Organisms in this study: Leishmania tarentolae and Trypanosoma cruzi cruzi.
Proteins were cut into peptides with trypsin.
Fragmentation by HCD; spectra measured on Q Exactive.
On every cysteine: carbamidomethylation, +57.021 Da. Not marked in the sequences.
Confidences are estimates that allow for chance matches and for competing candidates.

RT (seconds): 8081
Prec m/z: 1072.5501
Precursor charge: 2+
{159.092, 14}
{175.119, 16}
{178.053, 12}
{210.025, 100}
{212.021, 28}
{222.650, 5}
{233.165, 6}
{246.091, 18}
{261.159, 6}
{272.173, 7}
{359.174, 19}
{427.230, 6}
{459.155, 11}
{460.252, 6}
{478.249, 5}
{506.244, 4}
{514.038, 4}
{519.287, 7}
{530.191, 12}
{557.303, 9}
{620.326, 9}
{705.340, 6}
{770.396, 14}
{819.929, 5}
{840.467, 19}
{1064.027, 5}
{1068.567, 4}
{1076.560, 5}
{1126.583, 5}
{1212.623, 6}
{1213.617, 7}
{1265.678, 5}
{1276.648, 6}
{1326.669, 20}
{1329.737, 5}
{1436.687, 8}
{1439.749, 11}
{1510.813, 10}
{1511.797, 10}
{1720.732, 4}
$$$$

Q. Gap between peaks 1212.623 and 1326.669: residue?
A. gap=114.046; residue=asparagine (N); residue mass=114.043

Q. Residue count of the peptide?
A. Its length is 19 residues.

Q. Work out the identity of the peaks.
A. y(1) +R at 175.119, y(4) +SKE at 519.287, y(7) +HAL at 840.467, y(9) +LD at 1068.567, y(11) +SG at 1212.623, y(12) +N at 1326.669, y(13) +I at 1439.749, y(14) +A at 1510.813, y(15)++ +Q at 819.929, b(2) +MN at 246.091, b(3) +L at 359.174, b(4) +F at 506.244, b(6) +QA at 705.340, a(4) at 478.249, parent-NH3++ at 1064.027, int QAIN at 427.230, int LFQA at 460.252, y(11) M+1 at 1213.617

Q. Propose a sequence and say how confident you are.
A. MNLFQAINSGLDHALSKER
Confidence: 0.99